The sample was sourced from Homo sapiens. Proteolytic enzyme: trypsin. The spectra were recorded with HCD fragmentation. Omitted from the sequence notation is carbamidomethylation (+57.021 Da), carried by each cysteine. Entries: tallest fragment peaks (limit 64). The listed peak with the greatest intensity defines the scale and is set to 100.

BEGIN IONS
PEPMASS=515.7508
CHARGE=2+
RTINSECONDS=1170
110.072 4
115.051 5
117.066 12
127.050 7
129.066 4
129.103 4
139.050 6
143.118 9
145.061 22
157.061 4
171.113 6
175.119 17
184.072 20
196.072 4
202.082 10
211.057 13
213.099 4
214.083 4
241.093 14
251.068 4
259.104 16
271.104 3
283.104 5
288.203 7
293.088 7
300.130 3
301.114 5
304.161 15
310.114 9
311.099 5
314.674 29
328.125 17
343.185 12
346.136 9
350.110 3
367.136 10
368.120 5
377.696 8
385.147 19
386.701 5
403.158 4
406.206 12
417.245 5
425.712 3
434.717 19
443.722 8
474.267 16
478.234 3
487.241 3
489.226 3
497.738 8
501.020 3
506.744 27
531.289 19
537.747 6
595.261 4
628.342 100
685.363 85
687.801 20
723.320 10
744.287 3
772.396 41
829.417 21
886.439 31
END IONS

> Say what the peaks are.
115.051 is internal-GG | 117.066 is a2 | 127.050 is b2-H2O | 143.118 is internal-GL-CO | 145.061 is b2 | 171.113 is internal-GL | 175.119 is y1 | 184.072 is b3-H2O | 202.082 is b3 | 241.093 is b4-H2O | 259.104 is b4 | 304.161 is y2 | 314.674 is y6^2 | 328.125 is b5-H2O | 343.185 is y7^2 | 346.136 is b5 | 377.696 is y8-H2O^2 | 385.147 is b6-H2O | 386.701 is y8^2 | 403.158 is b6 | 406.206 is y9-H2O^2 | 417.245 is y3 | 434.717 is y10-H2O^2 | 443.722 is y10^2 | 474.267 is y4 | 478.234 is y11-H2O^2 | 487.241 is y11^2 | 506.744 is precursor-H2O^2 | 531.289 is y5 | 628.342 is y6 | 685.363 is y7 | 772.396 is y8 | 829.417 is y9 | 886.439 is y10

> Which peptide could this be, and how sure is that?
GSGGSGPGGLER [99%]

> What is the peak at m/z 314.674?
For m/z 314.674, the assignment is y6^2: the last 6 residues (PGGLER), charge 2+.

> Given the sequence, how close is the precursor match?
Calculated m/z 515.7492 implies an error of +3.0 ppm.

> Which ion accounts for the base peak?
The ion observed at m/z 628.342 is y6. It represents the last 6 residues (PGGLER), charge 1+.

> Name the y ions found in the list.
y1, y2, y3, y4, y5, y6, y7, y8, y9, y10 and y11.